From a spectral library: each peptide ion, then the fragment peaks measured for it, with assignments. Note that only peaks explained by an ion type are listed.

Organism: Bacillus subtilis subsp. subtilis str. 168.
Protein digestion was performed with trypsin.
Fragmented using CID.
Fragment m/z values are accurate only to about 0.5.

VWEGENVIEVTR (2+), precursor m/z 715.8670
1) 276.14 7 [y2]
2) 286.18 25 [b2]
3) 375.30 11 [y3]
4) 415.23 13 [b3]
5) 504.35 50 [y4]
6) 573.42 10 [y10 2+ or a5]
7) 583.28 3 [b5-H2O]
8) 599.35 3 [y5-H2O]
9) 601.27 10 [b5]
10) 617.45 57 [y5]
11) 666.48 21 [y11 2+]
12) 797.51 11 [b7-NH3]
13) 814.44 23 [b7]
14) 830.63 32 [y7]
15) 910.52 9 [b8-NH3]
16) 927.63 25 [b8]
17) 959.76 10 [y8]
18) 1016.65 84 [y9]
19) 1056.66 10 [b9]
20) 1145.68 100 [y10]
21) 1146.64 10 [y10 iso1]
22) 1155.62 18 [b10]
23) 1256.78 4 [b11]
Match confidence: confident